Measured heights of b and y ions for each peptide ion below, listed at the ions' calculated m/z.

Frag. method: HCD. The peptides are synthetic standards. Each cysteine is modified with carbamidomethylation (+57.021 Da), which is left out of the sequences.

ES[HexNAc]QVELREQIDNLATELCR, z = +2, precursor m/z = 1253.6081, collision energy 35
* 175.119 290 "y1+"
* 335.150 40 "y2+"
* 448.234 250 "y3+"
* 577.276 60 "y4+"
* 678.324 110 "y5+"
* 749.361 110 "y6+"
* 865.946 450 "y14++"
* 976.488 1000 "y8+"
* 1091.515 60 "y9+"
* 1189.087 300 "y18++"
* 1204.599 50 "y10+"
* 1332.658 50 "y11+"
* 1461.700 60 "y12+"
* 1530.728 300 "b11+"

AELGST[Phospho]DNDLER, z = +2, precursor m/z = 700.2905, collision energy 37
* 175.119 390 "y1+"
* 201.087 1000 "b2+"
* 304.162 140 "y2+"
* 314.171 50 "b3+"
* 371.193 50 "b4+"
* 417.246 470 "y3+"
* 532.273 150 "y4+"
* 646.315 720 "y5+"
* 761.342 420 "y6+"
* 1086.410 130 "y9+"

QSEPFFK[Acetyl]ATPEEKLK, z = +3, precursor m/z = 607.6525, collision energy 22
* 147.113 50 "y1+"
* 216.098 100 "b2+"
* 260.197 20 "y2+"
* 345.140 70 "b3+"
* 372.219 240 "y6++"
* 388.292 20 "y3+"
* 422.742 130 "y7++"
* 453.721 80 "b7++"
* 458.261 90 "y8++"
* 489.240 30 "b8++"
* 517.334 30 "y4+"
* 539.764 20 "b9++"
* 543.314 170 "y9++"
* 589.262 30 "b5+"
* 616.848 230 "y10++"
* 646.377 20 "y5+"
* 690.382 140 "y11++"
* 736.330 90 "b6+"
* 738.909 1000 "y12++"
* 743.430 490 "y6+"
* 803.430 90 "y13++"
* 837.922 10 "b14++"
* 844.477 140 "y7+"
* 846.946 70 "y14++"
* 906.436 10 "b7+"
* 915.515 160 "y8+"
* 977.473 20 "b8+"
* 1085.620 30 "y9+"

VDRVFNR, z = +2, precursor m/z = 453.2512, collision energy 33
* 175.119 550 "y1+"
* 215.103 100 "b2+"
* 289.162 100 "y2+"
* 346.204 1000 "y5++"
* 371.204 150 "b3+"
* 403.717 100 "y6++"
* 436.230 300 "y3+"
* 470.272 50 "b4+"
* 535.299 400 "y4+"
* 617.341 150 "b5+"
* 731.383 250 "b6+"

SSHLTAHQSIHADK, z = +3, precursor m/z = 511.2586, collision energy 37
* 147.113 770 "y1+"
* 175.071 90 "b2+"
* 235.622 70 "y4++"
* 262.140 830 "y2+"
* 312.130 1000 "b3+"
* 333.177 800 "y3+"
* 367.683 140 "b7++"
* 425.214 310 "b4+"
* 431.712 340 "b8++"
* 468.238 510 "y8++"
* 470.236 900 "y4+"
* 526.262 150 "b5+"
* 554.281 280 "y10++"
* 583.320 100 "y5+"
* 597.299 520 "b6+"
* 610.823 380 "y11++"
* 670.352 970 "y6+"
* 679.352 90 "y12++"
* 734.358 90 "b7+"
* 798.410 610 "y7+"
* 1107.554 120 "y10+"

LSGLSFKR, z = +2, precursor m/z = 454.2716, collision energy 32
* 175.119 160 "y1+"
* 201.123 180 "b2+"
* 258.145 80 "b3+"
* 269.161 40 "y4++"
* 303.214 40 "y2+"
* 325.703 70 "y5++"
* 354.214 170 "y6++"
* 397.730 450 "y7++"
* 450.282 100 "y3+"
* 537.314 570 "y4+"
* 650.398 120 "y5+"
* 707.420 790 "y6+"
* 794.452 1000 "y7+"

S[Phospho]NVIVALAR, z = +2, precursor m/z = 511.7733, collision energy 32
* 175.119 60 "y1+"
* 246.156 50 "y2+"
* 282.049 60 "b2+"
* 359.240 60 "y3+"
* 381.117 150 "b3+"
* 430.277 300 "y4+"
* 494.201 10 "b4+"
* 529.346 770 "y5+"
* 642.430 1000 "y6+"
* 741.498 100 "y7+"
* 855.541 10 "y8+"

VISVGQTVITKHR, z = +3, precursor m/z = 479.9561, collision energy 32
* 175.119 140 "y1+"
* 213.160 230 "b2+"
* 300.192 30 "b3+"
* 312.178 130 "y2+"
* 327.706 20 "y5++"
* 427.764 80 "y7++"
* 440.273 80 "y3+"
* 491.793 40 "y8++"
* 520.304 570 "y9++"
* 541.320 270 "y4+"
* 569.838 170 "y10++"
* 613.354 1000 "y11++"
* 654.405 440 "y5+"
* 669.896 120 "y12++"
* 753.473 240 "y6+"
* 854.521 390 "y7+"
* 982.579 50 "y8+"
* 1039.601 270 "y9+"

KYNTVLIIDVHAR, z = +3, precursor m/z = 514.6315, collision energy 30
* 136.074 160 "Imm-Y"
* 175.119 180 "y1+"
* 192.111 110 "y3++"
* 241.645 230 "y4++"
* 246.156 130 "y2+"
* 299.159 140 "y5++"
* 303.666 40 "b5++"
* 355.701 260 "y6++"
* 360.208 30 "b6++"
* 383.215 340 "y3+"
* 412.243 80 "y7++"
* 416.750 30 "b7++"
* 482.283 440 "y4+"
* 507.256 140 "b4+"
* 597.310 1000 "y5+"
* 606.325 330 "b5+"
* 710.394 960 "y6+"
* 719.409 650 "b6+"
* 823.478 330 "y7+"
* 832.493 440 "b7+"
* 936.562 200 "y8+"
* 1060.604 110 "b9+"
* 1159.672 20 "b10+"

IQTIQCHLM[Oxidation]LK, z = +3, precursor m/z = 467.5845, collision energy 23
* 147.113 10 "y1+"
* 242.150 180 "b2+"
* 343.198 20 "b3+"
* 407.232 10 "y3+"
* 473.236 60 "y7++"
* 520.316 20 "y4+"
* 529.778 80 "y8++"
* 580.302 1000 "y9++"
* 644.331 240 "y10++"
* 657.375 20 "y5+"
* 817.406 30 "y6+"
* 945.464 30 "y7+"

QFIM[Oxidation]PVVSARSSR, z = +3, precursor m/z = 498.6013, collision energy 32
* 175.119 30 "y1+"
* 276.134 40 "b2+"
* 332.180 20 "y6++"
* 381.714 50 "y7++"
* 389.218 20 "b3+"
* 431.249 30 "y8++"
* 479.775 1000 "y9++"
* 553.293 230 "y10++"
* 609.835 160 "y11++"
* 683.369 30 "y12++"
* 762.422 20 "y7+"
* 958.543 20 "y9+"

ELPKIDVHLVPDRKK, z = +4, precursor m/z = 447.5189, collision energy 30
* 147.113 110 "y1+"
* 216.158 250 "y3++"
* 243.134 140 "b2+"
* 275.208 20 "y2+"
* 322.198 310 "y5++"
* 331.538 280 "y8+++"
* 364.561 720 "y9+++"
* 371.732 90 "y6++"
* 402.903 30 "y10+++"
* 428.274 150 "y7++"
* 431.309 70 "y3+"
* 440.598 80 "y11+++"
* 466.764 60 "b8++"
* 483.296 110 "y12+++"
* 496.804 200 "y8++"
* 515.647 890 "y13+++"
* 523.306 20 "b9++"
* 546.336 220 "y4+"
* 547.654 80 "b14+++"
* 553.342 110 "y14+++"
* 572.840 10 "b10++"
* 603.851 90 "y10++"
* 643.389 1000 "y5+"
* 660.393 340 "y11++"
* 696.393 100 "b6+"
* 724.441 230 "y12++"
* 742.457 220 "y6+"
* 795.461 10 "b7+"
* 855.541 110 "y7+"
* 992.600 20 "y8+"

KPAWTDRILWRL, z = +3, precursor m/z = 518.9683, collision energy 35
* 132.102 30 "y1+"
* 226.155 20 "b2+"
* 428.779 80 "y6++"
* 474.282 20 "y3+"
* 536.817 30 "y8++"
* 587.366 20 "y4+"
* 629.856 130 "y9++"
* 665.375 260 "y10++"
* 700.450 20 "y5+"
* 713.901 1000 "y11++"

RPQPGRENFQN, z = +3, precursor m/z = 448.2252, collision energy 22
* 133.061 370 "y1+"
* 191.614 30 "b3++"
* 254.161 80 "b2+"
* 261.119 20 "y2+"
* 346.701 20 "b6++"
* 382.220 50 "b3+"
* 411.222 10 "b7++"
* 468.244 290 "b8++"
* 541.778 480 "b9++"
* 605.807 1000 "b10++"